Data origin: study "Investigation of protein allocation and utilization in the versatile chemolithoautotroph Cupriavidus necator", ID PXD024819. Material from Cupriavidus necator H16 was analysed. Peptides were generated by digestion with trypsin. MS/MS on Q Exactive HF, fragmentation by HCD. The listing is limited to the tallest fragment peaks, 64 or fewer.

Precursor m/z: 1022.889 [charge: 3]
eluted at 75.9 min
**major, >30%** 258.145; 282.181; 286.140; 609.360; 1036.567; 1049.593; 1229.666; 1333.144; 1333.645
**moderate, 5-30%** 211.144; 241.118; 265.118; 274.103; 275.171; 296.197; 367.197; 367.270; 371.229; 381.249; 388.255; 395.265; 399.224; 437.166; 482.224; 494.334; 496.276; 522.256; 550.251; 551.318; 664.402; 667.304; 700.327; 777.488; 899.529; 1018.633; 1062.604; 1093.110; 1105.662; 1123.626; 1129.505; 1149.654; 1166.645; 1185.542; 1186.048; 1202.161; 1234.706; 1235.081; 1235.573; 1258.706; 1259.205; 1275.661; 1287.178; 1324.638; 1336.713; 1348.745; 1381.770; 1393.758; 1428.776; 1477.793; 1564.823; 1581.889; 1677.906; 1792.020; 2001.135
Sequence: IPAIVDPDGPDGKPISLFESGAILLYLAGK
Confidence: fairly high, 90%
Modified residues: none
Elemental formula: C143H228N32O42
Calculated monoisotopic mass: 3065.6689 Da
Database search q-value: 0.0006
Protein: Glutathione S-transferase (H16_A1090, Q0KCP0)
Stretches of unproven order: I1-P2, P7-D8, G9-K13, P14-I15, S16-L17, G21-I23, A28-K30
Identified fragments:
* 275.171 = y3
* 388.255 = y4
* 551.318 = y5
* 664.402 = y6
* 777.488 = y7
* 1018.633 = y10
* 1105.662 = y11
* 1234.706 = y12
* 1381.770 = y13
* 1581.889 = y15
* 1792.020 = y17
* 1123.626 = y22^2
* 1229.666 = y24^2
* 1287.178 = y25^2
* 1336.713 = y26^2
* 1428.776 = y28^2
* 211.144 = b2
* 282.181 = b3
* 395.265 = b4
* 494.334 = b5
* 609.360 = b6
* 1275.661 = b13
* 258.145 = y3-NH3
* 371.229 = y4-NH3
* 367.270 = a4
* 274.103 = ESG internal
* 381.249 = PAIV internal
* 399.224 = AIVD internal
* 496.276 = PAIVD internal